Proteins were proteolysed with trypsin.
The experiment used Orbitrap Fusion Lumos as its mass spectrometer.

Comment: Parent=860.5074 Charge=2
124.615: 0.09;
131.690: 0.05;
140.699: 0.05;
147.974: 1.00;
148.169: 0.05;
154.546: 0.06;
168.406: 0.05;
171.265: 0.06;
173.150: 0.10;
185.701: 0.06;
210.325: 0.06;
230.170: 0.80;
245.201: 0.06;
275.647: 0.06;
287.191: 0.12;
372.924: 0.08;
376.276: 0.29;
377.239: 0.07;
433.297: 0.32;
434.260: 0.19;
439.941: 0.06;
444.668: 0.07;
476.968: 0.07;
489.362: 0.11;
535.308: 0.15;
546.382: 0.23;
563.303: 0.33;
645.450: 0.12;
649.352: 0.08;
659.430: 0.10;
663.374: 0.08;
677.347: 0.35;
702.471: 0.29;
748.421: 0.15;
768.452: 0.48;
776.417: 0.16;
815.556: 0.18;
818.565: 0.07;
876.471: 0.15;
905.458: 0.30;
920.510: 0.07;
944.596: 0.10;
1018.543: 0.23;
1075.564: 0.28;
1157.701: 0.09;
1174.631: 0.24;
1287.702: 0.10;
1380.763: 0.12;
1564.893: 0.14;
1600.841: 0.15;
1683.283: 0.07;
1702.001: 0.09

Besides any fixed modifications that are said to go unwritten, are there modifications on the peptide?
Modified: yes (a TMT 6/10/11-plex tag on the N-terminus and a TMT 6/10/11-plex tag on K12).

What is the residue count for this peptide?
12 residues long.

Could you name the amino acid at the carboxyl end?
K, lysine.

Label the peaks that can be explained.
[(230.17, "intact tag"), (287.19, "b1"), (376.28, "y1"), (433.30, "y2"), (434.26, "b2"), (535.31, "a3"), (546.38, "y3"), (563.30, "b3"), (645.45, "y4"), (649.35, "a4"), (677.35, "b4"), (702.47, "y5"), (748.42, "a5"), (776.42, "b5"), (815.56, "y6"), (905.46, "b6"), (944.60, "y7"), (1018.54, "b7"), (1075.56, "b8"), (1157.70, "y9"), (1174.63, "b9")]

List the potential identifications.
[+229.1629]-GFENVELGVIGK[+229.1629]
P(correct): 99%